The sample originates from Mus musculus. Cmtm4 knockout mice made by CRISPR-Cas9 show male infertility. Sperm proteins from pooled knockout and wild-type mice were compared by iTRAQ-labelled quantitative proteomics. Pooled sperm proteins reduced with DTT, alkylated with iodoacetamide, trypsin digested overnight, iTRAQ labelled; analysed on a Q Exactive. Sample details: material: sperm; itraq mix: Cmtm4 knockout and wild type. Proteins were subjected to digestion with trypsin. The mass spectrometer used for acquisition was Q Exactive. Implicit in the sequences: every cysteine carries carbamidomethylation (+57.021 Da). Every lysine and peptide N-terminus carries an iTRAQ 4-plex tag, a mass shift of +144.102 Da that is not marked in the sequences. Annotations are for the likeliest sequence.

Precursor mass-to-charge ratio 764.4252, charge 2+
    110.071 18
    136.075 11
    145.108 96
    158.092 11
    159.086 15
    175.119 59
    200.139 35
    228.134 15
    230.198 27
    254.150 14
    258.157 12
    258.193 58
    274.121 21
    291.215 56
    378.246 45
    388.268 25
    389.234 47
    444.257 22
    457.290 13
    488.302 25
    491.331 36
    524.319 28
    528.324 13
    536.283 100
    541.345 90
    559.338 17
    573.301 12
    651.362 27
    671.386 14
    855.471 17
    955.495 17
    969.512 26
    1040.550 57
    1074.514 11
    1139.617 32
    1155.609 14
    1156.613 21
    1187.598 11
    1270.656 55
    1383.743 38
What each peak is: 175.119 = y1, 541.345 = y5, 855.471 = y8, 969.512 = y9, 1040.550 = y10, 1139.617 = y11, 1270.656 = y12, 258.193 = b1, 389.234 = b2, 488.302 = b3, 559.338 = b4, 158.092 = y1-NH3, 524.319 = y5-NH3, 230.198 = a1, 254.150 = internal PGV, 145.108 = cleaved tag
Best match: IMVANANEPGVLR - 99%
Molecular formula: C63[13C]3H114N19[15N]O19S | Theoretical neutral mass: 1526.8361 Da | Precursor mass error: -0.2 ppm | Intensity explained: 52% | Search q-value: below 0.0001 | Protein match: Calmegin (Clgn, P52194) | Location: 448-460 | Precursor neutral mass: 1526.836 Da | Stretches of unproven order: A6-E8, P9-L12